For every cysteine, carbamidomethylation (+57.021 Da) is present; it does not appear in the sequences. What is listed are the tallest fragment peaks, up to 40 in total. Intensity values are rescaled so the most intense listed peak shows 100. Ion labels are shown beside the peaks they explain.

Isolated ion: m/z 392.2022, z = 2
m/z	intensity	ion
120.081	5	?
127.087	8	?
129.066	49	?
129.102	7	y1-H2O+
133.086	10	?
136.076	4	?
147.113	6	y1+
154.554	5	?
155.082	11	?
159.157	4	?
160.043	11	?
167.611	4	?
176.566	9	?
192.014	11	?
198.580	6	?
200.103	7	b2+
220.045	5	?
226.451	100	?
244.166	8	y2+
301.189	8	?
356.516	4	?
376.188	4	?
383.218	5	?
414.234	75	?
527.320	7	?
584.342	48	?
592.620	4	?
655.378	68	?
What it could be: {"QAEPNPK": "strong, 90%"}
Share of listed intensity explained: 6%; Source protein: Protein FAM110B (FAM110B, Q8TC76); Location: 40-46; Protein's organism: Homo sapiens; Measured neutral mass: 782.390 Da

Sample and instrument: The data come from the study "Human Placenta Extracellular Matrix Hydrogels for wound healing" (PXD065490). Origin (species): Homo sapiens. Peptides were generated by digestion with trypsin. The peptides were measured on Orbitrap Exploris 480.